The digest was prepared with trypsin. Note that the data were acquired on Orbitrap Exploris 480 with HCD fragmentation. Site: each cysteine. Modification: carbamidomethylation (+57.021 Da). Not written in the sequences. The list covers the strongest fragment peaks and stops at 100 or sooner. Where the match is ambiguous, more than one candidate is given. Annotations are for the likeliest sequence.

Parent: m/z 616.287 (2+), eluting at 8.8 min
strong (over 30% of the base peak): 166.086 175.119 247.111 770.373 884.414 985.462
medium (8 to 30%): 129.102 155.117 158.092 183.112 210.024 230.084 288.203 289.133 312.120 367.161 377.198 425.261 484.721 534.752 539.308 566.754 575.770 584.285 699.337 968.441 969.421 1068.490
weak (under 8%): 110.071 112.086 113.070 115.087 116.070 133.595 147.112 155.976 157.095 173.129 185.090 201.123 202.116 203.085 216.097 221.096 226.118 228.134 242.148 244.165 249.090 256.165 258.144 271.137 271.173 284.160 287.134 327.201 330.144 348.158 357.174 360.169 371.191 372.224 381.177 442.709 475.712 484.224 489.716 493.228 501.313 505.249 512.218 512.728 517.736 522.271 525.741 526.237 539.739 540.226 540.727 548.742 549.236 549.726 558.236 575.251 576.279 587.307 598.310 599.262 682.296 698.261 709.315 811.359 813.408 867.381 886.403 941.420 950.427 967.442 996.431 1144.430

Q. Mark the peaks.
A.
175.12,y1 +R
288.20,y2 +L
425.26,y3 +H
539.31,y4 +N
699.34,y5 +C
770.37,y6 +A
884.41,y7 +N
442.71,y7^2
985.46,y8 +T
566.75,y9^2 +M[+15.9949]
247.11,b2 +VM[+15.9949]
348.16,b3 +T
158.09,y1-NH3
867.38,y7-NH3
968.44,y8-NH3
484.72,y8-NH3^2
534.75,y9-CH4SO^2
558.24,y9-NH3^2
183.11,b2-CH4SO
284.16,b3-CH4SO
584.29,prec-CH4SO^2
216.10,TN internal
221.10,M[+15.9949]T-CO internal
249.09,M[+15.9949]T internal
287.13,TNA internal
110.07,imm. H
112.09,imm. R-NH3

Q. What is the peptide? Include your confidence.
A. VM[+15.9949]TNACNHLR - confident, 99%

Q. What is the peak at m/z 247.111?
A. The ion b2 accounts for m/z 247.111: the first 2 residues (VM), charge 1+.

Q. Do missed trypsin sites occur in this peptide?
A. None present.

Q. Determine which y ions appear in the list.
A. y1, y2, y3, y4, y5, y6, y7, y8 and y9.

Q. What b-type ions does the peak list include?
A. b2 and b3.